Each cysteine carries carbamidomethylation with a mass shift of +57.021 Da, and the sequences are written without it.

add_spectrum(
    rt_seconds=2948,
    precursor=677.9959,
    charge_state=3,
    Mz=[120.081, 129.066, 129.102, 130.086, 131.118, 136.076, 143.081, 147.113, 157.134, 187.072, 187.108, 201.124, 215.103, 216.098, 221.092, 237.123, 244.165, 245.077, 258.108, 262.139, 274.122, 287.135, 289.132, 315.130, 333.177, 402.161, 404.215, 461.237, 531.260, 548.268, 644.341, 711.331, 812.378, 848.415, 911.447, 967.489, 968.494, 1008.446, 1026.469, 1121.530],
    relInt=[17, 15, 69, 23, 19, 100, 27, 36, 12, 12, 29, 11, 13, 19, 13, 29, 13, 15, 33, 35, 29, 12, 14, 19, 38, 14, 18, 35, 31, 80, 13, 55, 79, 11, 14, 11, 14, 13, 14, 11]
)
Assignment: ICKEIYGAADVTYSGAADK [0.99]
Modified residues: only the fixed ones; Elemental formula: C88H138N22O31S; Matched intensity: 84%; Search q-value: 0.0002; Residues the ladder does not order: I1-C2, K3-E4, Y6-A9
Peak annotations:
internal GA 129.066
y1-H2O 129.102
y1-NH3 130.086
Imm-Y 136.076
internal AA 143.081
y1 147.113
internal AD 187.072
internal DV-CO 187.108
internal VT 201.124
internal DV 215.103
internal SGA 216.098
internal YG 221.092
internal AAD 258.108
y2 262.139
b2 274.122
internal SGAA 287.135
internal CK 289.132
internal GAAD 315.130
y3 333.177
y4 404.215
y5 461.237
b4 531.260
y6 548.268
b5 644.341
y7 711.331
y8 812.378
y9 911.447
y10 1026.469
b10 1121.530

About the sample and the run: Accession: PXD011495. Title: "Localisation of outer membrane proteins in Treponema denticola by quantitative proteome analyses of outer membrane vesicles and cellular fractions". The sample is from Treponema denticola ATCC 35405. Sample conditions: strain: ATCC 35405. The protein sample was treated with trypsin for digestion. Instrument of acquisition: Q Exactive.